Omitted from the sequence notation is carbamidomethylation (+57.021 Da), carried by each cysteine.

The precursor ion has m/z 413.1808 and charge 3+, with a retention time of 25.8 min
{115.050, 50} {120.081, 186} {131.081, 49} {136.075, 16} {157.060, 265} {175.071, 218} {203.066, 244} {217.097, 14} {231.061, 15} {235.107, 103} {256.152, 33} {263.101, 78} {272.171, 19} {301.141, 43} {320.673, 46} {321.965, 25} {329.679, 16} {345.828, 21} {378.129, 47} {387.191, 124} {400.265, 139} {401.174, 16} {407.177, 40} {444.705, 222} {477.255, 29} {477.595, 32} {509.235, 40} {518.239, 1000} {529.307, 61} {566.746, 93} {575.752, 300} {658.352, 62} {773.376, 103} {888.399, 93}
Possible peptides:
1. SDFDDEEPRK - very strong
Mods: none
Source protein: F-BAR domain only protein 1 (FCHO1, O14526)
Residues: 347-356
Fragment matches: [(120.081, "immonium F"), (175.071, "a2"), (203.066, "b2"), (231.061, "internal-DD"), (235.107, "internal-DF-CO"), (256.152, "y4-H2O++"), (263.101, "internal-DF"), (320.673, "y5-H2O++"), (329.679, "y5++"), (345.828, "y8+++"), (378.129, "internal-DFD"), (387.191, "y6++"), (400.265, "y3"), (407.177, "precursor-H2O+++"), (444.705, "y7++"), (509.235, "y8-H2O++"), (518.239, "y8++"), (529.307, "y4"), (566.746, "y9-H2O++"), (575.752, "y9++"), (658.352, "y5"), (773.376, "y6"), (888.399, "y7")]

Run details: Source species: Homo sapiens. Fragment ions were generated by HCD.